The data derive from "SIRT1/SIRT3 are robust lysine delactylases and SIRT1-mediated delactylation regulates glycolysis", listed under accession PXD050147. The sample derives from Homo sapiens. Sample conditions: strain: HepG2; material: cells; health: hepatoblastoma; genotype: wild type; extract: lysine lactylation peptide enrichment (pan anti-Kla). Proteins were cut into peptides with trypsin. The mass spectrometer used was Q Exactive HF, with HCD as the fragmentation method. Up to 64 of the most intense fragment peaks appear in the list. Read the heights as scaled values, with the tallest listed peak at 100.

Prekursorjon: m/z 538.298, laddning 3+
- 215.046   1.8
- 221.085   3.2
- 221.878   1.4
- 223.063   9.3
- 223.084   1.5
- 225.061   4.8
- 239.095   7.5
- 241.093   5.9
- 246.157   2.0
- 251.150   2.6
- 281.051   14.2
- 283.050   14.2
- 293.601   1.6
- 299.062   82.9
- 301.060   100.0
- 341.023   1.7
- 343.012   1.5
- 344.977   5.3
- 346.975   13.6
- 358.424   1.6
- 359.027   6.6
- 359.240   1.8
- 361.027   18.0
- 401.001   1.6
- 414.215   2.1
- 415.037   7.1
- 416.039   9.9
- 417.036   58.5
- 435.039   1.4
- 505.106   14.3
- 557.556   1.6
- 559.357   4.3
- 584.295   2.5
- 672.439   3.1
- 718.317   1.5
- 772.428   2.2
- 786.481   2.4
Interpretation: LHYNEGLNIK[Lactyl]LAR [tentative]
Precursor neutral mass: 1611.872 Da
Labelled peaks: {"y2": 246.157, "b2": 251.150, "y3": 359.240, "b3": 414.215, "y4": 559.357, "y5": 672.439, "y6": 786.481}